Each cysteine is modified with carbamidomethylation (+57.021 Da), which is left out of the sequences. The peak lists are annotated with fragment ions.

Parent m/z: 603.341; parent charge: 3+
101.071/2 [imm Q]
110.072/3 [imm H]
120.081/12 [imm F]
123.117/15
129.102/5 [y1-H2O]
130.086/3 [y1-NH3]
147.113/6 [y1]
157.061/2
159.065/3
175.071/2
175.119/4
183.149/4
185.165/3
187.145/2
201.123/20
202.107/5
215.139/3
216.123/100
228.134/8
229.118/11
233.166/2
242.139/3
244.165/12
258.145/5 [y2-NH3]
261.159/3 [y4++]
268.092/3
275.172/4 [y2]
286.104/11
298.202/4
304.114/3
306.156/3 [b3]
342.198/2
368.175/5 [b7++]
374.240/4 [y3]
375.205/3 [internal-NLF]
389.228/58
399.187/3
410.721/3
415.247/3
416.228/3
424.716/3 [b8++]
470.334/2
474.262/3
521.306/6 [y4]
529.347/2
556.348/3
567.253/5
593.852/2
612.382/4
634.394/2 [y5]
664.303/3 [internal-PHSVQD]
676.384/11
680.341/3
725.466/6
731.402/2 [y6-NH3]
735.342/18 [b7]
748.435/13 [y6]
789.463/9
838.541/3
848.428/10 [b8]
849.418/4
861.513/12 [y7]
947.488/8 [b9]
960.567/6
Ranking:
1) APHSVQDIVLNLFVQK - 0.99
PTMs: none | Chemical formula: C83H134N22O23 | Monoisotopic mass: 1806.9992 Da | Matched intensity: 28% | Protein's organism: Danio rerio | Precursor neutral mass: 1807.001 Da

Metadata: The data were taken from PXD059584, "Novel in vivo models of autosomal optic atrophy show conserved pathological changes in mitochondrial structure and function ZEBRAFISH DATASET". The sample material stems from Danio rerio. Sample details: material: larval heads. Enzyme used for proteolysis: trypsin. These spectra were measured on Q Exactive. Note that fragments of known charge are reported as if singly charged.